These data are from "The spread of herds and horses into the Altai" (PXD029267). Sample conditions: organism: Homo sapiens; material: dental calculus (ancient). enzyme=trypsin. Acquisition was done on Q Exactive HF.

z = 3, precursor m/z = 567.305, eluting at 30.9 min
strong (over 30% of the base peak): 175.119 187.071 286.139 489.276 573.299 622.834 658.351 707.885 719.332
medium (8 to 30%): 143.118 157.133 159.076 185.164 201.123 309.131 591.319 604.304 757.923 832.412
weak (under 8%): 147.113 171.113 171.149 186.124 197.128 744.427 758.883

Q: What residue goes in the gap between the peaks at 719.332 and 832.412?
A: Gap of 113.080 observed, consistent with residue mass 113.084 for leucine or isoleucine (L/I).

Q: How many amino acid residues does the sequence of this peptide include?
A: Residues: 17.

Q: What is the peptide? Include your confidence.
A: GEVVAVGAGKLN(deam)DKGER - 0.99

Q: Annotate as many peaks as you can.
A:
- y1, 175.12
- y4, 489.28
- y5, 604.30
- y6, 719.33
- y7, 832.41
- y11 2+, 573.30
- y12 2+, 622.83
- y13 2+, 658.35
- y14 2+, 707.89
- b2, 187.07
- b3, 286.14
- a2, 159.08
- int(VA-CO), 143.12
- int(VA), 171.11
- int(GK), 186.12

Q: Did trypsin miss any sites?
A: 2 skipped, after K10 and K14.

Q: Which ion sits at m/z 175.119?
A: Peak m/z 175.119 -> y1: the last residue (R), charge 1+.